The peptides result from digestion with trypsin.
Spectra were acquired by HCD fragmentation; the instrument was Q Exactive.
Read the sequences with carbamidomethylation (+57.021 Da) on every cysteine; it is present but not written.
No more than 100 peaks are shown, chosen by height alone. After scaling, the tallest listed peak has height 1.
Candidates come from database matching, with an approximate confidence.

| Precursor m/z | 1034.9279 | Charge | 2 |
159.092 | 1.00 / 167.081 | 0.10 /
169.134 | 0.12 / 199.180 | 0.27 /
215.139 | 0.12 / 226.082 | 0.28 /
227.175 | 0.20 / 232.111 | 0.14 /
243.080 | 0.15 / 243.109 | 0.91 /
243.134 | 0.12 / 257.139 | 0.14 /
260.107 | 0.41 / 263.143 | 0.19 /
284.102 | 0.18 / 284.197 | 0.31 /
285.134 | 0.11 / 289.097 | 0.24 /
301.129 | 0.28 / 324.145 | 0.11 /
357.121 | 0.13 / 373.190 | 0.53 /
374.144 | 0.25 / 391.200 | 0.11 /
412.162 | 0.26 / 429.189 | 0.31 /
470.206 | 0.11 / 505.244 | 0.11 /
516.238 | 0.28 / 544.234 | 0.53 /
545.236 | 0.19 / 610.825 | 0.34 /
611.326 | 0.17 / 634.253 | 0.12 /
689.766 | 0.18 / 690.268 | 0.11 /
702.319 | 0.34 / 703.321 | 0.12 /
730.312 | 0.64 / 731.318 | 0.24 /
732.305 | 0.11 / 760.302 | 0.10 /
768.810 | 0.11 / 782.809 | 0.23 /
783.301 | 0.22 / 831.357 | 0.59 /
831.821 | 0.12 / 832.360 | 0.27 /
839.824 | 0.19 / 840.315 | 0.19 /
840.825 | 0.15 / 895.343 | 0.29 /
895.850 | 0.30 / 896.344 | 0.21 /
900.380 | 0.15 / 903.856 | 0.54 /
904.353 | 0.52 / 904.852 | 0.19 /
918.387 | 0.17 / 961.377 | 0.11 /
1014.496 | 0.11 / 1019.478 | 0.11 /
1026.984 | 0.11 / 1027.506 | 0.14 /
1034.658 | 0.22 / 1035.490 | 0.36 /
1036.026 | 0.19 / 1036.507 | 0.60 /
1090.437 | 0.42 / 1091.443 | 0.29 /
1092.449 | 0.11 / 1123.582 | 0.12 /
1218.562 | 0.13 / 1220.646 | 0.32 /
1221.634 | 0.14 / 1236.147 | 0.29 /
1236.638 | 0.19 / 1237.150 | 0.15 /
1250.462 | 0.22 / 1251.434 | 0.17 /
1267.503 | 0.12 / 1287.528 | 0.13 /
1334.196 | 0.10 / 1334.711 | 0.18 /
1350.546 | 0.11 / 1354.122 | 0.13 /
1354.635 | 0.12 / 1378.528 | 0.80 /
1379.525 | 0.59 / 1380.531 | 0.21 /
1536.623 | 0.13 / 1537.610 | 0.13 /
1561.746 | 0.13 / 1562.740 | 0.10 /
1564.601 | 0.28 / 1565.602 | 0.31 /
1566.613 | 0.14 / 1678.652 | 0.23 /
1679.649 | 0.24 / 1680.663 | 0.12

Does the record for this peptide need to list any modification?
No.

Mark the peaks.
159.092 imm. W, 1378.528 b11, 730.312 b5, 831.357 b6, 1379.525 b11 isotope, 903.856 b14²⁺, 373.190 y3-H2O, 544.234 b4, 904.353 b14²⁺ isotope, 1090.437 b9, 260.107 b2, 702.319 a5, 429.189 QWN internal, 1565.602 b12 isotope, 895.850 b14-NH3²⁺ isotope, 895.343 b14-NH3²⁺, 1091.443 b9 isotope, 1564.601 b12, 516.238 a4, 832.360 b6 isotope, 731.318 b5 isotope, 1679.649 b13 isotope, 782.809 b12²⁺, 1678.652 b13, 1250.462 b10, 896.344 b14-NH3²⁺ 2nd isotope, 1380.531 b11 2nd isotope, 839.824 b13²⁺, 263.143 y2, 904.852 b14²⁺ 2nd isotope, 545.236 b4 isotope, 689.766 b11²⁺, 918.387 b7, 900.380 b7-H2O, 232.111 a2, 1566.613 b12 2nd isotope, 703.321 a5 isotope, 1680.663 b13 2nd isotope, 505.244 y4, 391.200 y3, 690.268 b11²⁺ isotope, 1092.449 b9 2nd isotope

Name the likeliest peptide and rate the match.
1. VCFHWTSGDCQWNQMI (confident)

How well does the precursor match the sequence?
The mass error is +1.1 ppm, as the calculated m/z is 1034.9268.